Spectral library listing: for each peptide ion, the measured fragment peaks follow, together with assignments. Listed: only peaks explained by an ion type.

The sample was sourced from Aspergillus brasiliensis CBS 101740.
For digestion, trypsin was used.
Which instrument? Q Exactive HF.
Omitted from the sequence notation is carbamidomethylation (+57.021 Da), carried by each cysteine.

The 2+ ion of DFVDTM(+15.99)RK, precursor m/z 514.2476
72.081	20	imm V
74.060	3	imm T
84.081	5	imm K-NH3
120.081	18	imm F
129.102	12	y1-H2O
147.113	5	y1
235.107	100	a2
263.102	46	b2
276.152	5	y4 2+
333.664	6	y5 2+
351.199	5	y6-CH4SO 2+
383.197	14	y6 2+
456.733	8	y7 2+
477.199	3	b4
482.249	5	p-CH4SO 2+
487.301	12	y4-CH4SO
551.293	10	y4
602.326	27	y5-CH4SO
648.309	3	y5-H2O
666.322	22	y5
701.391	20	y6-CH4SO
765.392	14	y6
Assignment confidence: 99%